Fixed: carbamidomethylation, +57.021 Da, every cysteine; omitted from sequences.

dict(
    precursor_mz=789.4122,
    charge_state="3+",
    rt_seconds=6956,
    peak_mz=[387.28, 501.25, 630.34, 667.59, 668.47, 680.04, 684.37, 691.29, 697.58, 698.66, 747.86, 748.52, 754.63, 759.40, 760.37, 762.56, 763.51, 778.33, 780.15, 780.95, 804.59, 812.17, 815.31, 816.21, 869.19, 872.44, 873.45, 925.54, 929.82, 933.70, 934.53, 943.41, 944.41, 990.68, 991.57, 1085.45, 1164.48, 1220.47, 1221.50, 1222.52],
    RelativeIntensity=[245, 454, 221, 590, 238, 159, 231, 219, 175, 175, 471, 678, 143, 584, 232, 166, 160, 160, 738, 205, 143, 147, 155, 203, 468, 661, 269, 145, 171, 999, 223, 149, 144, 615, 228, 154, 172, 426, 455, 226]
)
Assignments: 387.28 -> y3 +PDR; 501.25 -> y4 +N; 630.34 -> y5 +E; 759.40 -> y6 +E; 872.44 -> y7 +L; 1085.45 -> y9 +NV; 697.58 -> b6; 925.54 -> b8 +EV; 698.66 -> b13(2+); 747.86 -> b14(2+) +V; 804.59 -> b15(2+) +L; 869.19 -> b16(2+) +E; 933.70 -> b17(2+) +E; 990.68 -> b18(2+) +N; 760.37 -> y6 13C; 873.45 -> y7 13C
Putative peptide: NKVEIIEVEGVANVLEENPDR [good, 90%]
PTMs: none; Calculated mass: 2365.2125 Da; Precursor error: +1.0 ppm; Matched intensity: 48%; Backbone bonds with an ion: 9 of 20; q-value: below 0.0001; Observed mass: 2365.215 Da; Order not fixed by the main ion series: N1-I6, E7-V8, E9-A12, P19-R21

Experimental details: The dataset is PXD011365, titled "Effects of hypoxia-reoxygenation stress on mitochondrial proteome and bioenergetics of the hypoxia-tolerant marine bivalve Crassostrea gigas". Sample organism: Magallana gigas. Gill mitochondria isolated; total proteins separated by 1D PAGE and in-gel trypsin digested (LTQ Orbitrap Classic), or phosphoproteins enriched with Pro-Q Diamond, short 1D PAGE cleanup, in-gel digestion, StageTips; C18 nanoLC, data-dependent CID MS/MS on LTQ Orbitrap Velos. Experimental condition: material: gill mitochondria; extract: phosphoprotein-enriched mitochondrial proteins. Digested with trypsin. The spectra were recorded with CID fragmentation. Expect fragment mass errors of up to 0.5 m/z.